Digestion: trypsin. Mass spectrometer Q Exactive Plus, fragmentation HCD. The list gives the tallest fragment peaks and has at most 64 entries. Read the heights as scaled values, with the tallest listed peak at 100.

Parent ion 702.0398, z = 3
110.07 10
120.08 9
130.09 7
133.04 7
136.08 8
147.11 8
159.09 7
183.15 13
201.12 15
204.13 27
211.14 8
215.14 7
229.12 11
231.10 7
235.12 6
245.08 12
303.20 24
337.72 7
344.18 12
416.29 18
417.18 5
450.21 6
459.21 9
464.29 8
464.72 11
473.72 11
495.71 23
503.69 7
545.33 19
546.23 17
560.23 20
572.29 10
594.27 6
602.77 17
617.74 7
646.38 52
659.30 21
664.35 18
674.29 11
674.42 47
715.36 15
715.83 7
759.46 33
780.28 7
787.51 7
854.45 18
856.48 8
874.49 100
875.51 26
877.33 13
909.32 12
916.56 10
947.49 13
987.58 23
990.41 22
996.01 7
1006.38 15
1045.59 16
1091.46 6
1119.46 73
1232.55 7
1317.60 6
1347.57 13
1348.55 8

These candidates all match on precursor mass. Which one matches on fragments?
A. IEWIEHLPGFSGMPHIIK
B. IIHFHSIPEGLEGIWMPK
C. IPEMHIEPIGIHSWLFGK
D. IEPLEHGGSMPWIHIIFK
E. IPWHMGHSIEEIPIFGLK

Candidate E. b and y ions matched to peaks: 2 for A, 2 for B, 6 for C, 3 for D and 14 for E.

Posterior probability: 99%
Fragment annotation: {"y6": 674.42, "b11²⁺": 659.30, "y17³⁺": 664.35, "y15²⁺": 854.45, "y9": 1045.59, "a2": 183.15, "y16²⁺": 947.49, "b8-H2O²⁺": 464.72, "b8²⁺": 473.72, "immonium H": 110.07, "y8": 916.56, "immonium F": 120.08, "SIEE internal": 459.21, "y4": 464.29, "b2": 211.14, "y1": 147.11, "y1-NH3": 130.09, "immonium W": 159.09, "y6²⁺": 337.72, "y17²⁺": 996.01, "y7": 787.51, "b11": 1317.60}